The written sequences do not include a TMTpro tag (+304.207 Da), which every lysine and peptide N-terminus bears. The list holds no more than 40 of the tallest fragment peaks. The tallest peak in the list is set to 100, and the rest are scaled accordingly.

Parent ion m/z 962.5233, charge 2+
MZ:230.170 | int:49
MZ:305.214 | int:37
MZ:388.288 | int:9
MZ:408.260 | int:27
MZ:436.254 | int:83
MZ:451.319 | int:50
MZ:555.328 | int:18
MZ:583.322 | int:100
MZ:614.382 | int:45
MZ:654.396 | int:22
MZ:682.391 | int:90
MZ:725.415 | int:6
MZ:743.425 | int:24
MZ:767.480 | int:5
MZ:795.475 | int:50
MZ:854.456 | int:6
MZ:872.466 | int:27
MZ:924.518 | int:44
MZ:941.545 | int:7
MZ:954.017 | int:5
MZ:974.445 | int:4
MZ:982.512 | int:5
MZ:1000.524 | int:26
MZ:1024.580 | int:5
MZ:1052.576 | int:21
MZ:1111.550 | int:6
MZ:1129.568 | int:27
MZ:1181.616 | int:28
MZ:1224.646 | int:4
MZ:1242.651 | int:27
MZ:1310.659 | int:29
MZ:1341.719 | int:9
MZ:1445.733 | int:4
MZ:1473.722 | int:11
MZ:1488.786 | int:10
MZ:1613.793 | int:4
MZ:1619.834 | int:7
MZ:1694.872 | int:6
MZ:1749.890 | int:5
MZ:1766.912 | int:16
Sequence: MFVLEQEEYK [firm]
Modifications: only the fixed ones
Precursor neutral mass: 1923.032 Da
Peptide ends: one end was not made by the enzyme
Ions assigned:
- 305.214: whole tag
- 408.260: a1
- 436.254: b1
- 451.319: y1
- 555.328: a2
- 583.322: b2
- 614.382: y2
- 654.396: a3
- 682.391: b3
- 725.415: y3-18
- 743.425: y3
- 767.480: a4
- 795.475: b4
- 854.456: y4-18
- 872.466: y4
- 924.518: b5
- 982.512: y5-18
- 1000.524: y5
- 1024.580: a6
- 1052.576: b6
- 1111.550: y6-18
- 1129.568: y6
- 1181.616: b7
- 1224.646: y7-18
- 1242.651: y7
- 1310.659: b8
- 1341.719: y8
- 1445.733: a9
- 1473.722: b9
- 1488.786: y9

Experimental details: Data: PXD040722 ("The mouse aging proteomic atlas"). Organism(s): Mus musculus. Sample details: strain: C57BL/6J; genotype: wild type; mixed in run: ages 6, 15, 24 and 30 months. The proteins were cleaved with trypsin. The mass spectrometer was Orbitrap Fusion Lumos.